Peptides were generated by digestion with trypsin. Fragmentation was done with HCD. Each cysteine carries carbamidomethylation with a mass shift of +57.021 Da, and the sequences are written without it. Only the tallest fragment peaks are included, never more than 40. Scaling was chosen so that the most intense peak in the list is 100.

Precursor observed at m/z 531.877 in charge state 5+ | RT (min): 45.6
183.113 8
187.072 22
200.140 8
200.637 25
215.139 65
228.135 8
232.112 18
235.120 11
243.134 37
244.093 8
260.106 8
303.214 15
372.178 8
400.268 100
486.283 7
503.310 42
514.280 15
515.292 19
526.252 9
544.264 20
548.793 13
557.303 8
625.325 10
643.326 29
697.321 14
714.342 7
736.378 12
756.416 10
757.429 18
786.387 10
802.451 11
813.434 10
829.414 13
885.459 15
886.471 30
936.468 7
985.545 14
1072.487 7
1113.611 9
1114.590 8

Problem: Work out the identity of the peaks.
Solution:
187.072	GE internal
200.140	VQ-CO internal
200.637	y3²⁺
215.139	a2
228.135	VQ internal
235.120	PH internal
243.134	b2
244.093	EN internal
303.214	y2
372.178	PHH internal
400.268	y3
515.292	y4
544.264	PHHTA internal
548.793	y9-NH3²⁺
557.303	y9²⁺
736.378	y13²⁺
757.429	y6
786.387	b7
829.414	y15²⁺
885.459	b8
886.471	y7
985.545	y8
1113.611	y9

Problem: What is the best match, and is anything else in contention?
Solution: IEPHHTAVLGEGDSVQVENKDPKR, 99%

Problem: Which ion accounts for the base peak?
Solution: The peak at m/z 400.268 is assigned to y3, which represents the last 3 residues (PKR), charge 1+.